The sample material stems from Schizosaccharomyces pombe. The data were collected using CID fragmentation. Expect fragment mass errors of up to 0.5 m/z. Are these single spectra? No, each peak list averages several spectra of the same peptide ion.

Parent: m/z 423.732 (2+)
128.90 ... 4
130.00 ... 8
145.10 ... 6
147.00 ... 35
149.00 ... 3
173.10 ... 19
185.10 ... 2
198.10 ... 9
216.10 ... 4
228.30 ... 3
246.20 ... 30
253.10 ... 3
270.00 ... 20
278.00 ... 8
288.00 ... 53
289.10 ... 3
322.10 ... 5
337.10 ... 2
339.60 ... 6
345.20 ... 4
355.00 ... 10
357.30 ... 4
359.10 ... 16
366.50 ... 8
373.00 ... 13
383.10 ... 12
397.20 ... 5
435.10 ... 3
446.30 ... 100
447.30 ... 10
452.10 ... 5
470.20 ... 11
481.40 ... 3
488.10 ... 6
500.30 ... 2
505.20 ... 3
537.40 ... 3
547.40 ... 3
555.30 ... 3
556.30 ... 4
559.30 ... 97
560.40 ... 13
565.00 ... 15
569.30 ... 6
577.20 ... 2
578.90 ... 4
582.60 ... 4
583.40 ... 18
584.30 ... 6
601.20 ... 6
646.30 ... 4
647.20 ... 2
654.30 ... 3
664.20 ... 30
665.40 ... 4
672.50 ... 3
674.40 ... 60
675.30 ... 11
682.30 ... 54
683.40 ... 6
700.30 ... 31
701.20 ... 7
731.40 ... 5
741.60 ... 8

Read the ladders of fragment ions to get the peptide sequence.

Taking the precursor at m/z 423.732 with its charge of 2+, we get a neutral mass of 845.449 Da.

y ions: C-terminus first, starting mass water plus a proton (19.018):
y1 147.00: +127.98 = K/Q
y2 246.20: +99.20 = V
y3 359.10: +112.90 = L/I
y4 446.30: +87.20 = S
y5 559.30: +113.00 = L/I
y6 674.40: +115.10 = D
y7 731.40: +57.00 = G
From the last y ion to the intact peptide (MH+): 115.06 = D

Beginning at a proton (1.007), read the b ions from the N-terminus:
b2 173.10: +172.09 = a gap (could be A + T, or D + G, in either order)
b3 288.00: +114.90 = D
b5 488.10: +200.10 = a gap (could be A + E, or C + P, or L/I + S, or T + V, in either order)
b6 601.20: +113.10 = L/I
b7 700.30: +99.10 = V
Interval from the last b ion to the full peptide (MH+ less H2O): 128.15 = K/Q

The match is DGDLSIVK (calculated mass 845.449 Da). The ladders do not distinguish L from I or K from Q.

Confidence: 99%
Peaks accounted for:
446.30,y4
559.30,y5
674.40,y6
682.30,b7-H2O
288.00,b3
147.00,y1
700.30,b7
246.20,y2
270.00,b3-H2O
173.10,b2
359.10,y3
560.40,y5 M+1
383.10,b4-H2O
470.20,b5-H2O
675.30,y6 M+1
447.30,y4 M+1
130.00,y1-NH3
701.20,b7 M+1
488.10,b5
683.40,b7-H2O M+1
601.20,b6
145.10,a2
731.40,y7